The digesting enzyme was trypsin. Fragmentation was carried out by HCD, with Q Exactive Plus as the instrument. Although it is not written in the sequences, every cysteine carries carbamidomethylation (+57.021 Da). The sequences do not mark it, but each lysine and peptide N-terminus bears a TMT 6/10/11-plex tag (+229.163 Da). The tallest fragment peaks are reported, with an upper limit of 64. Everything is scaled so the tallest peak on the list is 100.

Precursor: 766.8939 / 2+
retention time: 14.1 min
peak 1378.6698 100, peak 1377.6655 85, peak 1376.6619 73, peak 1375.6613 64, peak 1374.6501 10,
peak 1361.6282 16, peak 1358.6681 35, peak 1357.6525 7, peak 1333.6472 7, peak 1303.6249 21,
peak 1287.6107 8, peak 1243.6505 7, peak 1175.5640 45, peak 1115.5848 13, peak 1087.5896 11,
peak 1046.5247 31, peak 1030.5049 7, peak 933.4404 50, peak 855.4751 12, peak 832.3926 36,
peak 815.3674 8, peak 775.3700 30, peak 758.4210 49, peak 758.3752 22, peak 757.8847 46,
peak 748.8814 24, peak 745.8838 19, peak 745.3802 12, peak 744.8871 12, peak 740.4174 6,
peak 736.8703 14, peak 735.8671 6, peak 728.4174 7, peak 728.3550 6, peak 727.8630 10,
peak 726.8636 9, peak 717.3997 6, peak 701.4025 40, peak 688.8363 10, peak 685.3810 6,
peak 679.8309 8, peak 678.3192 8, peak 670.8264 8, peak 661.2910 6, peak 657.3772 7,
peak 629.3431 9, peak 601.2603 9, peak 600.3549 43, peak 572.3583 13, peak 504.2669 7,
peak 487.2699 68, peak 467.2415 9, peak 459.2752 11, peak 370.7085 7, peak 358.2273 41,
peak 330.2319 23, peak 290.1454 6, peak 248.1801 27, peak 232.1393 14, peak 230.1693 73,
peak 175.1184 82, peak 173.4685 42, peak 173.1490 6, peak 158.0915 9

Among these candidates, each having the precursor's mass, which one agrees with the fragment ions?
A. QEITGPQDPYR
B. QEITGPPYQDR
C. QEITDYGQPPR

B (QEITGPPYQDR). Matching the b and y ions to the spectrum gives 14 for A, 17 for B and 10 for C.

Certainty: 0.99
Fragment matches:
175.1184  y1+
290.1454  y2+
678.3192  y5+
775.3700  y6+
832.3926  y7+
933.4404  y8+
1046.5247  y9+
1175.5640  y10+
358.2273  b1+
487.2699  b2+
600.3549  b3+
701.4025  b4+
758.4210  b5+
855.4751  b6+
1115.5848  b8+
1243.6505  b9+
1358.6681  b10+
158.0915  y1-NH3+
661.2910  y5-NH3+
815.3674  y7-NH3+
740.4174  b5-H2O+
330.2319  a1+
459.2752  a2+
572.3583  a3+
1087.5896  a8+
757.8847  parent-H2O++
601.2603  internal-PPYQD
230.1693  intact tag